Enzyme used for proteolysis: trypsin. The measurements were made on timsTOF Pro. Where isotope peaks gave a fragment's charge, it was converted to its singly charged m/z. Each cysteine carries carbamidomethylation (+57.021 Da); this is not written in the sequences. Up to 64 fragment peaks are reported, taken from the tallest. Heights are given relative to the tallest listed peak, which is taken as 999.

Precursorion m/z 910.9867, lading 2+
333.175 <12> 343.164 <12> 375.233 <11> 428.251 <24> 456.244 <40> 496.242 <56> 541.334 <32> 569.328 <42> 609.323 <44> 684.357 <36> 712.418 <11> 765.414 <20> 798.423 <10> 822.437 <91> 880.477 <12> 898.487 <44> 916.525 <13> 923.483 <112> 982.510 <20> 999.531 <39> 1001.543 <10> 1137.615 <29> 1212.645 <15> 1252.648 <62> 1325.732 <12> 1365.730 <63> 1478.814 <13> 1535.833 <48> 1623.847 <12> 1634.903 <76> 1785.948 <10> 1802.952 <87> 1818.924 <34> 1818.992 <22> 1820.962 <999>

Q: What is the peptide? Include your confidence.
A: GEVGLLDK[hydroxyisobutyryl]TGGVLYADK (90%)

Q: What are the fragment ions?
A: 333.175 y(3) | 496.242 y(4) | 609.323 y(5) | 765.414 y(7) | 822.437 y(8) | 923.483 y(9) | 1137.615 y(10) | 1252.648 y(11) | 1365.730 y(12) | 1478.814 y(13) | 1535.833 y(14) | 1634.903 y(15) | 343.164 b(4) | 456.244 b(5) | 569.328 b(6) | 684.357 b(7) | 898.487 b(8) | 999.531 b(9) | 1212.645 b(12) | 1325.732 b(13) | 880.477 b(8)-H2O | 982.510 b(9)-NH3 | 428.251 a(5) | 541.334 a(6) | 1820.962 p

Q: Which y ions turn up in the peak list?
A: y3, y4, y5, y7, y8, y9, y10, y11, y12, y13, y14 and y15.

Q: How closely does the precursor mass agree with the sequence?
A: Calculated m/z 910.9856 implies an error of +1.2 ppm.

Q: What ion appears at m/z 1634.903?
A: It is y(15) at m/z 1634.903: the last 15 residues (VGLLDKTGGVLYADK), charge 1+.